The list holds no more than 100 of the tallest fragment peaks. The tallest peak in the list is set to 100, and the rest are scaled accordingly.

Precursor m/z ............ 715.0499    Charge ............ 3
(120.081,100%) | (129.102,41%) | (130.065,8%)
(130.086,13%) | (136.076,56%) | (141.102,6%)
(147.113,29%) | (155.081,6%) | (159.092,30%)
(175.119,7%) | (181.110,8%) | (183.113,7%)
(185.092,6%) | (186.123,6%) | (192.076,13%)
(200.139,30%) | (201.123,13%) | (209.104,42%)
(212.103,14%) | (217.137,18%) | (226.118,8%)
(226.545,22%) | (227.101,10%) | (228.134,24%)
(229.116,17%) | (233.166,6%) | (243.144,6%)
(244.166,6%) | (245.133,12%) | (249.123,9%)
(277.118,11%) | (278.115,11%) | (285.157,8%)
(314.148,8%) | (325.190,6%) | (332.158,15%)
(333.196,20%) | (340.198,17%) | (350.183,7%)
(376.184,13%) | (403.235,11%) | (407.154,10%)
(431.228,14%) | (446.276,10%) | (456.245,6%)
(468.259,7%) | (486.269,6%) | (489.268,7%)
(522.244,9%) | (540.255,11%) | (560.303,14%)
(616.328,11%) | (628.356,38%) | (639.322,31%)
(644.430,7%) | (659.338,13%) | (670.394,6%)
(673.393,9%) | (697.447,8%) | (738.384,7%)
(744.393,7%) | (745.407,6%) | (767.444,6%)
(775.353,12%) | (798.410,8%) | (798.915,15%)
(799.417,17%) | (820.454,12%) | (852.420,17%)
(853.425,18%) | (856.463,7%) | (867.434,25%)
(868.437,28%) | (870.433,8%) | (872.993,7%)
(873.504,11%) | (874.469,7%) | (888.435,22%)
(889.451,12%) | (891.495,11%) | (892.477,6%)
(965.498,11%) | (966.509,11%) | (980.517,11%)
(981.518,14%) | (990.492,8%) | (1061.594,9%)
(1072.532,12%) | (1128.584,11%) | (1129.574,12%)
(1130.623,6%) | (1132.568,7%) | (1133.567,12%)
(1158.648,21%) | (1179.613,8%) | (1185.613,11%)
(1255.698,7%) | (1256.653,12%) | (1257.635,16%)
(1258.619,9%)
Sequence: GSQKGWMLPPGLAFIAINDK
Conf.: near certain
Mods: none; Bond coverage: 11 of 19; Source protein: Serine-pyruvate aminotransferase/archaeal aspartate aminotransferase (Ferpe_0342, H9UAE0); Location: 188-207; Species: Fervidobacterium pennivorans; Termini: one end was not made by the enzyme; Order taken from the database: G1-M7, G11-L12, N18-D19
Peaks accounted for:
mz,ion
147.11,y1
376.18,y3
489.27,y4
245.13,y4++
560.30,y5
673.39,y6
820.45,y7
891.50,y8
1061.59,y10
1158.65,y11
1255.70,y12
628.36,y12++
775.35,b7
888.44,b8
129.10,y1-H2O
130.09,y1-NH3
874.47,y8-NH3
314.15,b6-NH3++
870.43,b8-H2O
990.49,b19-NH3++
403.24,AFIA internal
486.27,PGLAF internal
120.08,imm(F)
159.09,imm(W)

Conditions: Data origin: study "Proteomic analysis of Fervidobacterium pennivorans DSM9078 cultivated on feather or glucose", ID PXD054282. Sampled organism(s): Fervidobacterium pennivorans DSM 9078. The sample: strain: DSM 9078; genome: CP003260. Enzyme used for proteolysis: trypsin. The peptides were measured on Orbitrap Exploris 480.